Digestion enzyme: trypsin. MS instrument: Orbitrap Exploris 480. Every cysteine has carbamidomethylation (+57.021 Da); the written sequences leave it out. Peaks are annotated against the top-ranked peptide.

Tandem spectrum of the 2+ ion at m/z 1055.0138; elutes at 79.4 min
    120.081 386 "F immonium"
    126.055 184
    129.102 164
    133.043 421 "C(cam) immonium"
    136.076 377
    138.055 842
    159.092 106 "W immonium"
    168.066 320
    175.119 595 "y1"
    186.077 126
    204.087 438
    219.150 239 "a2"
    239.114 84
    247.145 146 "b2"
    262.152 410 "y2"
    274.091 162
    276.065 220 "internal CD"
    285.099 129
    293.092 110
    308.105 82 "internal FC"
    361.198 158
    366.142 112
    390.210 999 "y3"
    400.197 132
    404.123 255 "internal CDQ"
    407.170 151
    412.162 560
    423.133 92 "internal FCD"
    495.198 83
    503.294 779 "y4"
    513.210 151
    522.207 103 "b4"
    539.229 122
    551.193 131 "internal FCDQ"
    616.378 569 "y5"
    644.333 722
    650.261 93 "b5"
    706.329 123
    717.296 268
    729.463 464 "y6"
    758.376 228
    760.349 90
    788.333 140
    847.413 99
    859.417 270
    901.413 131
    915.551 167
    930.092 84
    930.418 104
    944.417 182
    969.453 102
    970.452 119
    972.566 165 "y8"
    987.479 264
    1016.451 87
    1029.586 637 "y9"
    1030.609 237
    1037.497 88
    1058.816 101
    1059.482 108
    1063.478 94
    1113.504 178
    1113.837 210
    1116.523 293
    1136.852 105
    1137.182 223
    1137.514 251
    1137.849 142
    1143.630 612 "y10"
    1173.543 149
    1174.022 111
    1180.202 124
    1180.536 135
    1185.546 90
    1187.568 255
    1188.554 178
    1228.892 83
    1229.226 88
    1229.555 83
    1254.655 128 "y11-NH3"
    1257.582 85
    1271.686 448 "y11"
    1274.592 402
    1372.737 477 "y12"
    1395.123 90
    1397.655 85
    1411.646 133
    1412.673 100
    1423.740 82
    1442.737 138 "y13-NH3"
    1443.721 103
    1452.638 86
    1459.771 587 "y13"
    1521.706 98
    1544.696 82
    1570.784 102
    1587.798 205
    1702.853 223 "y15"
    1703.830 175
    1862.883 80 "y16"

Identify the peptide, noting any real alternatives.
VFCDQSTQNGGWLLIQSR
ID confidence: almost certain